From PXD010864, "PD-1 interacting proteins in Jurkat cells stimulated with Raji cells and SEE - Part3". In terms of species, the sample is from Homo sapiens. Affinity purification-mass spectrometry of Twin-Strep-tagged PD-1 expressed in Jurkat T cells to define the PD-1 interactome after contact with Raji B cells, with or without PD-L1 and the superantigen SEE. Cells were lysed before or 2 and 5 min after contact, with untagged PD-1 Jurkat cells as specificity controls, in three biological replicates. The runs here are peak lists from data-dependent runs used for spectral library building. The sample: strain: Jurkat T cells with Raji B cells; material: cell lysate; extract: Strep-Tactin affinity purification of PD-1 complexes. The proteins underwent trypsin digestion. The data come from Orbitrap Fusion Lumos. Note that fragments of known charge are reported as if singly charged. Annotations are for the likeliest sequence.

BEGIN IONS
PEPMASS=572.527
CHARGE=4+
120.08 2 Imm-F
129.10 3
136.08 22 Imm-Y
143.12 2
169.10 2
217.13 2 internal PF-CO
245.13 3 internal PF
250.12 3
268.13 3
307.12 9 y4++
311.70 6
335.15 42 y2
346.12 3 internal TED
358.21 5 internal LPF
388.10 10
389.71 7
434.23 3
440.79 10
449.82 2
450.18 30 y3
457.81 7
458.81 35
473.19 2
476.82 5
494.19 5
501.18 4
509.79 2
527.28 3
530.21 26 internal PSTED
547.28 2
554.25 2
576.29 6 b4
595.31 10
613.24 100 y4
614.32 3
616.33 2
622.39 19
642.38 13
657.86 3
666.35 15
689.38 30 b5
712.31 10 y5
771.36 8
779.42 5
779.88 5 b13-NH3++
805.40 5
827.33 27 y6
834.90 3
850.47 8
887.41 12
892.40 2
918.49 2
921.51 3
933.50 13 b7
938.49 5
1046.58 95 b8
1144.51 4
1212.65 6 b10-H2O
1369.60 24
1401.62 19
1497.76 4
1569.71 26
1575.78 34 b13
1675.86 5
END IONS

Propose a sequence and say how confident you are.
KFHYLPFLPSTEDVYDC(+57.02)R, probability 0.99

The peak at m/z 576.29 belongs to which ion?
That peak, m/z 576.29, is b4: the first 4 residues (KFHY), charge 1+.

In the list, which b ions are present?
b4, b5, b7, b8 and b13.